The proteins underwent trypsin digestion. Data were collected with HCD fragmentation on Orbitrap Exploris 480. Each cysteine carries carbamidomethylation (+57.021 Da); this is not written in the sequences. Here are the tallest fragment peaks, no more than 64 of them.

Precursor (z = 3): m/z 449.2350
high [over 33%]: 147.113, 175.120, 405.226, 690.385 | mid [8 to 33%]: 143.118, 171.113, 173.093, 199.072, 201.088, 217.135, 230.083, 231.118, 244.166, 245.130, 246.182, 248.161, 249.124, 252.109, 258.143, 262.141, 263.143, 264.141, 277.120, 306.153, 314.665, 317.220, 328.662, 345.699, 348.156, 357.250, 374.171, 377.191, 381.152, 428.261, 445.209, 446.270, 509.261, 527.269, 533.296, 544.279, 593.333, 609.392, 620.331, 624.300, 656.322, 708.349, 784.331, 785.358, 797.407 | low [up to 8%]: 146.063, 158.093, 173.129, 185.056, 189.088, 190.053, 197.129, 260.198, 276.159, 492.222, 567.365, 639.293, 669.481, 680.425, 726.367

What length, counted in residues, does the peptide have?
Length: 11 residues.

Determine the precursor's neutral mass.
(m/z − 1.00728) × 3 = 1344.683 Da.

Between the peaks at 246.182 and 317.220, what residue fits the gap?
The separation is 71.038, consistent with alanine (A) at residue mass 71.037.

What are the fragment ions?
{"147.113": "y_1 +K", "246.182": "y_2 +V", "317.220": "y_3 +A", "593.333": "y_5 +FE", "690.385": "y_6 +P", "345.699": "y_6^2", "527.269": "b_4", "264.141": "b_4^2", "656.322": "b_5 +E", "328.662": "b_5^2", "377.191": "b_6^2 +P", "509.261": "b_4-H2O", "639.293": "b_5-NH3", "348.156": "FEA internal", "374.171": "EPF internal", "381.152": "HNE internal", "445.209": "PFEA internal", "544.279": "PFEAV internal"}

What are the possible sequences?
FKHNEPFEAVK
Reliability: 0.99

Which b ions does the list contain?
b4, b5 and b6.

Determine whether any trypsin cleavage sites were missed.
1, after K2.

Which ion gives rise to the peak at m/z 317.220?
You are looking at y_3 at m/z 317.220, which corresponds to the last 3 residues (AVK), charge 1+.

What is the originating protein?
Ubiquitin carboxyl-terminal hydrolase 7 (A0A8R2C6P0), residues 1026 to 1036; the same sequence is also encoded elsewhere (other genes: 4).